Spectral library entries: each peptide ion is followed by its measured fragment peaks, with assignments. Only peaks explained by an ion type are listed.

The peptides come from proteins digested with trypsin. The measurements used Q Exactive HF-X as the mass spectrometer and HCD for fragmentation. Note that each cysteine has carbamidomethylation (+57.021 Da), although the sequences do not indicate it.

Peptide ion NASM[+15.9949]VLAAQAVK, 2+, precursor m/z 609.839
1. 129.104 28 <y(1)-H2O>
2. 130.088 10 <y(1)-NH3>
3. 147.115 36 <y(1)>
4. 158.095 13 <a(2)>
5. 186.092 10 <b(2)>
6. 246.181 3 <y(2)>
7. 255.111 3 <b(3)-H2O>
8. 294.185 100 <y(6)²⁺>
9. 317.220 3 <y(3)>
10. 402.149 3 <b(4)-H2O>
11. 516.320 6 <y(5)>
12. 587.360 12 <y(6)>
13. 700.445 18 <y(7)>
14. 799.516 13 <y(8)>
15. 946.542 4 <y(9)>
16. 956.454 4 <b(10)-NH3>
17. 1033.583 7 <y(10)>
Conf.: very strong, 99%